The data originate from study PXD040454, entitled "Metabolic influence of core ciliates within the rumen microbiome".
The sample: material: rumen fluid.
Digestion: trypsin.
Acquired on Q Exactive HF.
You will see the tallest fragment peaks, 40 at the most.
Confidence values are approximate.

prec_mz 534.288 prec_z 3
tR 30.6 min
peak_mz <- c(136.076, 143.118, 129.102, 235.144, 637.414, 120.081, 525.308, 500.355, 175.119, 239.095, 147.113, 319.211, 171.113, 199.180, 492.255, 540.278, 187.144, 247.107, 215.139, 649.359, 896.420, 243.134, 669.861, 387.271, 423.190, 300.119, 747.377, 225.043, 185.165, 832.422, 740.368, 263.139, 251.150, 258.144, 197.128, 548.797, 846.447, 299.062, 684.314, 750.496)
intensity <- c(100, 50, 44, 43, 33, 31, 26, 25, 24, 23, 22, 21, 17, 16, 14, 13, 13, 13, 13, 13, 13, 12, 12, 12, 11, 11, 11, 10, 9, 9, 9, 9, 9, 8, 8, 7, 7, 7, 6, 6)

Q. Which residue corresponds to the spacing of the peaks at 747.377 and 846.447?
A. Subtraction gives 99.070, which matches the residue mass of valine (V) (99.068).

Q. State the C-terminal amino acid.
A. K = lysine.

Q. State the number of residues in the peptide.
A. The peptide is 13 residues long.

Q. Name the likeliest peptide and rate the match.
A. {"YVIEIHVVHYNSK": "very strong, 99%"}

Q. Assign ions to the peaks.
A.
- 147.113: y_1
- 747.377: y_6
- 846.447: y_7
- 492.255: y_8^2
- 548.797: y_9^2
- 669.861: y_11^2
- 263.139: b_2
- 129.102: y_1-H2O
- 235.144: a_2
- 136.076: Imm-Y

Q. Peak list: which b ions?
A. b2.